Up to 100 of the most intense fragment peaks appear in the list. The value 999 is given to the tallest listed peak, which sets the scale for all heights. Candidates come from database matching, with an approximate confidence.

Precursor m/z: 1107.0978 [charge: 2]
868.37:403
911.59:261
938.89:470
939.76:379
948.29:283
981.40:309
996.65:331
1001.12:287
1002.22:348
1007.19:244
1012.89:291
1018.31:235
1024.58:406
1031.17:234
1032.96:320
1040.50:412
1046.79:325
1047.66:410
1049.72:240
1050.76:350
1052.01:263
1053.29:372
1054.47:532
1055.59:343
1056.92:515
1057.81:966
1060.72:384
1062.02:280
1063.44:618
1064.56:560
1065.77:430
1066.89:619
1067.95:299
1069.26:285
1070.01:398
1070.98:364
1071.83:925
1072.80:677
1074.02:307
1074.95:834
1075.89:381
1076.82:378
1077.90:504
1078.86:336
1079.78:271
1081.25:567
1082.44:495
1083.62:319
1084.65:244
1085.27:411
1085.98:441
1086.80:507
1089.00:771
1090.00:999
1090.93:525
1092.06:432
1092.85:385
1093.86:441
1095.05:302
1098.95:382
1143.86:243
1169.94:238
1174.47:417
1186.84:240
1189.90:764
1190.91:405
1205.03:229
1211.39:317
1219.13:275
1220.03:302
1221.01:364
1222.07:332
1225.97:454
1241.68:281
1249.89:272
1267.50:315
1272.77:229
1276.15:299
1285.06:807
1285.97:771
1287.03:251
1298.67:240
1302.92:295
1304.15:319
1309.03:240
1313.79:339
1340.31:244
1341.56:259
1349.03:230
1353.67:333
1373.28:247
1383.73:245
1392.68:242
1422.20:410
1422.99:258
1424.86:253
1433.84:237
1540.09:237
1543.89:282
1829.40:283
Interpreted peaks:
mz,ion
1302.92,y12
911.59,b9
1024.58,b10 +I
1392.68,b14
Sequence: NRNPLSGATIPVTAFPFASPR
P(correct): 0.90
Molecular formula: C100H157N29O28 | Precursor error: +2.6 ppm | Measured neutral mass: 2212.181 Da

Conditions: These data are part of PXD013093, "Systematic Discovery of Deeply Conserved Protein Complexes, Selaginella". Organism of origin: Selaginella moellendorffii. Recorded for this sample: run type: fraction series; material: green tissue; extract: native protein extract, size exclusion chromatography; fraction: SEC fraction 26. Digest: trypsin. The measurements were made on Orbitrap Fusion Lumos. MS2 resolution: low (0.5 m/z tolerance).